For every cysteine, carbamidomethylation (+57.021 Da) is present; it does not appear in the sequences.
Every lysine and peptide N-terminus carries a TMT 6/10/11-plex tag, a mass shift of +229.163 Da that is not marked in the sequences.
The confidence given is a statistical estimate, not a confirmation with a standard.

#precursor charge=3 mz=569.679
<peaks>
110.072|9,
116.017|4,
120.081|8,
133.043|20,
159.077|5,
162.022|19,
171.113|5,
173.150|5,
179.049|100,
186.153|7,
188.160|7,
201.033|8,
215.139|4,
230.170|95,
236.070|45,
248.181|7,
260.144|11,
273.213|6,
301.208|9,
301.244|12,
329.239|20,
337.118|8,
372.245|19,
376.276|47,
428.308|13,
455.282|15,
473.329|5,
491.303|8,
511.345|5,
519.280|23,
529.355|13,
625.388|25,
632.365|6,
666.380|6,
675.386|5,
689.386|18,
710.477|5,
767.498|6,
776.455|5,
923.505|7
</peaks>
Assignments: 376.28 y1 +K, 491.30 y2 +D, 923.51 y6, 329.24 b1 +V, 428.31 b2 +V, 529.36 b3 +T, 666.38 b10^2+, 511.35 b3-18, 767.50 b5-17, 301.24 a1, 120.08 imm F, 230.17 intact tag
Interpretation: VVTVRPTSFDK (almost certain, 99%)
Bond coverage: 6 of 10
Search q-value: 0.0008
Measured neutral mass: 1706.015 Da
Stretches of unproven order: V4-R5, P6-F9

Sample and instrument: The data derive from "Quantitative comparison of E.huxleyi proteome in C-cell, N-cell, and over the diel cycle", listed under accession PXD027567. The sample comes from Emiliania huxleyi. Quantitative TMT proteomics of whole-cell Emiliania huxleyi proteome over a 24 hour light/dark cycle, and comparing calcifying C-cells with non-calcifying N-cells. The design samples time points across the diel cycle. Digestion enzyme: trypsin. Data were collected with HCD fragmentation on Q Exactive HF.